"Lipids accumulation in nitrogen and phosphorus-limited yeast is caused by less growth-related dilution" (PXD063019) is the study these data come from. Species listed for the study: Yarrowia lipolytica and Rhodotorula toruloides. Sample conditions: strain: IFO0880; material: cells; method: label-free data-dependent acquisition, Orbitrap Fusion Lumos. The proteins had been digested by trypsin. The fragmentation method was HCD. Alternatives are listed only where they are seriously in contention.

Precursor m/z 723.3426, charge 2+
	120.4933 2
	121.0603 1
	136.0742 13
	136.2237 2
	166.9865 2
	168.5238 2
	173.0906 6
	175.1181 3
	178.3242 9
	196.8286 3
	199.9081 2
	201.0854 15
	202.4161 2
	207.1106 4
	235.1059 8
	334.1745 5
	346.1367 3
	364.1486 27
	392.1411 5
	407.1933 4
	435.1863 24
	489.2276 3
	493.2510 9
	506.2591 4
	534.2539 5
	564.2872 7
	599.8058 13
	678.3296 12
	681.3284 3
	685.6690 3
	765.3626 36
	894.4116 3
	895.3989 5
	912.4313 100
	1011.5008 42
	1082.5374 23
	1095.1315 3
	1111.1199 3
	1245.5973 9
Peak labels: 175.1181 (y1); 493.2510 (y4); 564.2872 (y5); 678.3296 (y6); 765.3626 (y7); 912.4313 (y8); 1011.5008 (y9); 1082.5374 (y10); 1245.5973 (y11); 201.0854 (b2); 364.1486 (b3); 435.1863 (b4); 534.2539 (b5); 681.3284 (b6); 894.4116 (y8-H2O); 895.3989 (y8-NH3); 346.1367 (b3-H2O); 173.0906 (a2); 407.1933 (a4); 506.2591 (a5); 207.1106 (int YA-CO); 235.1059 (int YA); 334.1745 (int YAV); 136.0742 (Y immonium)
Ranking:
* AEYAVFSNAGNFR, 0.99
Modifications: none
Chemical formula: C65H92N18O20
Intensity explained: 87%
Measured neutral mass: 1444.671 Da
Residues the ladder does not order: A1-E2, G10-F12